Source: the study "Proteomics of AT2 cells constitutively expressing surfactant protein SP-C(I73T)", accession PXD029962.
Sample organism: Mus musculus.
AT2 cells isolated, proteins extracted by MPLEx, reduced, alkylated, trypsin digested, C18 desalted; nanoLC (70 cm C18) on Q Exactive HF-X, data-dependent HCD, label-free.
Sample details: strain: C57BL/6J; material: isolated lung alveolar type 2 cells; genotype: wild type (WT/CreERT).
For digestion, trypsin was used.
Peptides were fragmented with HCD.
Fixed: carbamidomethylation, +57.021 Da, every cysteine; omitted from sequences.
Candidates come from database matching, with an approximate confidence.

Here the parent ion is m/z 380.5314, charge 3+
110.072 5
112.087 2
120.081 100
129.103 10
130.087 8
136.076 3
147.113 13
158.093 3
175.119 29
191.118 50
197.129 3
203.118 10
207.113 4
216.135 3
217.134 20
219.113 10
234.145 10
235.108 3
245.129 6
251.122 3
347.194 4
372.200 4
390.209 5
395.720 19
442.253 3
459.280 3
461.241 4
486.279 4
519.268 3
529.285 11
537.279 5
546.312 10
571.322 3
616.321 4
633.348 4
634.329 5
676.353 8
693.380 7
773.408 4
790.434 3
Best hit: AFMPFSAGRR - firm
Modified residues: none
Precursor error: +1.6 ppm
Cleavages seen: 6 of 9
Measured neutral mass: 1138.572 Da
Annotation:
F immonium: 120.081
a2: 191.118
y1: 175.119
int(PF-CO): 217.134
y7++: 395.720
y5-NH3: 529.285
b2: 219.113
y5: 546.312
y6-NH3: 676.353
y6: 693.380
int(PF): 245.129
int(FS-CO): 207.113
y8++: 461.241
int(SAGR): 372.200
int(PFSAGR): 616.321
y6++: 347.194
y7-NH3: 773.408
y4: 459.280
int(FS): 235.108
y4-NH3: 442.253
y7: 790.434
y1-NH3: 158.093
R-NH3 immonium: 112.087